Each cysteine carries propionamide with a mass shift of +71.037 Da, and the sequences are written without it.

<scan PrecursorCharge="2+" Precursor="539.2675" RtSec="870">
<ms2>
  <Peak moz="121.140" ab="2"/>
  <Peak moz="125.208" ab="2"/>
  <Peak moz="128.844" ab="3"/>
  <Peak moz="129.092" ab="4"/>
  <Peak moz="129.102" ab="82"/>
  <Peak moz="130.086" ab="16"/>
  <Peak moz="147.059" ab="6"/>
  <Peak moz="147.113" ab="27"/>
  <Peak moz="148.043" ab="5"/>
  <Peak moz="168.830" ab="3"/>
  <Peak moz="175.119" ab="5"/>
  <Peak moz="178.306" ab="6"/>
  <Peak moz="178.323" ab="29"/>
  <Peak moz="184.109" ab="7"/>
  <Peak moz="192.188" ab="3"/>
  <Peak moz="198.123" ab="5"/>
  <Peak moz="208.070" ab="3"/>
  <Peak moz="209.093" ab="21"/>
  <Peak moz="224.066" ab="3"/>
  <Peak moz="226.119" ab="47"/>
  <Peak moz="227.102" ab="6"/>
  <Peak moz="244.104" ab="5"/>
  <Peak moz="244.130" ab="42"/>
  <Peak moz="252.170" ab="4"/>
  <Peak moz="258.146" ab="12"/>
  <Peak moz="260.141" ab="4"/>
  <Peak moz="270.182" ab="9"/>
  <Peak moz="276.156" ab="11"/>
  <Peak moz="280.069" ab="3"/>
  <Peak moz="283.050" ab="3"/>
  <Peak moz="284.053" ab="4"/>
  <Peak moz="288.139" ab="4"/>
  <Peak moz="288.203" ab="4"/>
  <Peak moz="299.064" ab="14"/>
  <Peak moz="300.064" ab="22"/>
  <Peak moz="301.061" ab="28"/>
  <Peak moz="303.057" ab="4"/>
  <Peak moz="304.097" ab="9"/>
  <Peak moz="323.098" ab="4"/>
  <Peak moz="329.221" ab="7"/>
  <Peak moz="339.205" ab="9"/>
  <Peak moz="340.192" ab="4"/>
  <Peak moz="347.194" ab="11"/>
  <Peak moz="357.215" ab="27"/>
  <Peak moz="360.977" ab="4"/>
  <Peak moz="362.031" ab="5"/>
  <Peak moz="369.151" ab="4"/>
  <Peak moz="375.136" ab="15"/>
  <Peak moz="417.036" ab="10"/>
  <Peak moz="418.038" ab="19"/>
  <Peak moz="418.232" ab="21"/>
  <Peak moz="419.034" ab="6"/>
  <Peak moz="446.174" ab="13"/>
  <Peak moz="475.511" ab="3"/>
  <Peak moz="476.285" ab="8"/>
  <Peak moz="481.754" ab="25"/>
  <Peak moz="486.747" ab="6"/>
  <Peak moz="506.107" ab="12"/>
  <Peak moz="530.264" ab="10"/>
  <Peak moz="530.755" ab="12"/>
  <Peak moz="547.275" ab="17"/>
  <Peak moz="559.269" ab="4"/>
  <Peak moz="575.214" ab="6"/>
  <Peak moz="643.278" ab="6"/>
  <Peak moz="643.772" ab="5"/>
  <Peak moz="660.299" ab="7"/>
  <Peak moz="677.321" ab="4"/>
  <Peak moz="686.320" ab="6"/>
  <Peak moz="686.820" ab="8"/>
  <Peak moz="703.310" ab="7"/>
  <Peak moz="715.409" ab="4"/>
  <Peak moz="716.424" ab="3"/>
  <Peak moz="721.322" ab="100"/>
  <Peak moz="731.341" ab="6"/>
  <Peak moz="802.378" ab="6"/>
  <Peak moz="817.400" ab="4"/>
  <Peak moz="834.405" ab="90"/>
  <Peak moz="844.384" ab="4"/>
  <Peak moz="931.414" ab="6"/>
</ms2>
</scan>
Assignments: 147.113 is y(1) +K, 276.156 is y(2) +E, 347.194 is y(3) +A, 418.232 is y(4) +A, 547.275 is y(5) +E, 721.322 is y(6) +C, 834.405 is y(7) +I, 481.754 is y(8)(2+) +K, 244.130 is b(2) +DK, 357.215 is b(3) +I, 660.299 is b(5) +CE, 731.341 is b(6) +A, 802.378 is b(7) +A, 931.414 is b(8) +E, 129.102 is y(1)-18, 130.086 is y(1)-17, 258.146 is y(2)-18, 703.310 is y(6)-18, 226.119 is b(2)-18, 227.102 is b(2)-17, 339.205 is b(3)-18, 340.192 is b(3)-17, 643.278 is b(5)-17, 329.221 is a(3), 530.264 is parent-18(2+), 530.755 is parent-17(2+), 260.141 is IC-28 internal, 288.139 is IC internal, 304.097 is CE internal, 375.136 is CEA internal, 446.174 is CEAA internal
Best match: DKICEAAEK
Reliability: 0.99
Chemical formula: C44H76N12O17S | Calculated mass: 1076.5172 Da | Share of listed intensity explained: 66% | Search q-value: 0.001 | Precursor neutral mass: 1076.520 Da | Order not fixed by the main ion series: none

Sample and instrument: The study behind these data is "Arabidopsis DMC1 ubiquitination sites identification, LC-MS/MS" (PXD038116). Experimental condition: organism: Arabidopsis thaliana; material: recombinant DMC1 protein purified from Escherichia coli; treatment: in vitro ubiquitination assay. Proteins were cut into peptides with trypsin. Spectrometer: Orbitrap Fusion Lumos.